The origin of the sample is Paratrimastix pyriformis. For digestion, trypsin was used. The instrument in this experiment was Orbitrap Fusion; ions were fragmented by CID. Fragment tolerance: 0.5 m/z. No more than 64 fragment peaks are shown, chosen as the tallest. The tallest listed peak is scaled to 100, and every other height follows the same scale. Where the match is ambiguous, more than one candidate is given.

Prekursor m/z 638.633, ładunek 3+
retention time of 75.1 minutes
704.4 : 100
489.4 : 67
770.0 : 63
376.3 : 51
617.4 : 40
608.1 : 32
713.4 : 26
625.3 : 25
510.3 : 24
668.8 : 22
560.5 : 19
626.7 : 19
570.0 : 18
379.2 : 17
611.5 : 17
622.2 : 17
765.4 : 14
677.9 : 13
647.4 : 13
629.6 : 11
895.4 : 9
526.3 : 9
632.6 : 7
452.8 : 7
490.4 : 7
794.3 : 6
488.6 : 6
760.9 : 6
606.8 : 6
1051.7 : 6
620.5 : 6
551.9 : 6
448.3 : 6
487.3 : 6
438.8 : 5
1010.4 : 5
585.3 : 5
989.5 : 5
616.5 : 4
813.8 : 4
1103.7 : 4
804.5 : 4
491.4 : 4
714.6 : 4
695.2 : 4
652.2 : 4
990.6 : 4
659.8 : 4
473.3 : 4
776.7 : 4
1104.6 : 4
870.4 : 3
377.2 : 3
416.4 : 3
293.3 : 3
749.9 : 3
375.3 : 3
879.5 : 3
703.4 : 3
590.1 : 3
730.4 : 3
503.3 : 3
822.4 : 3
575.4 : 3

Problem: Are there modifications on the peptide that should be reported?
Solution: Yes, the peptide bears a TMT 6/10/11-plex tag on the N-terminus, carbamidomethylation on C9 and oxidation on M10.

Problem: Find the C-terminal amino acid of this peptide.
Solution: Residue: arginine (R).

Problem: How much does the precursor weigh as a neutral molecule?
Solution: With 1.00728 as the proton mass, (m/z − 1.00728) × 3 = 1912.877 Da.

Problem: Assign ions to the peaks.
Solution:
  416.4 y3 +QLR
  487.3 y4 +A
  794.3 y6 +C(cam)M(ox)
  895.4 y7 +T
  1010.4 y8 +D
  585.3 b3 +(tmt)-AFH
  379.2 b5^2+ +GD
  510.3 b7^2+ +FD
  560.5 b8^2+ +T
  749.9 b11^2+ +C(cam)M(ox)A
  870.4 b13^2+ +QL
  617.4 y5-NH3

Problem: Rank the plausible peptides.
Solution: (tmt)-AFHGDFDTC(cam)M(ox)AQLR (almost certain, 99%)

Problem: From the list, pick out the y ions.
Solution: y3, y4, y6, y7 and y8.

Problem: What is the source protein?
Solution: Lysine--tRNA ligase (PAPYR_3512, A0ABQ8UMQ7), residues 172 to 185.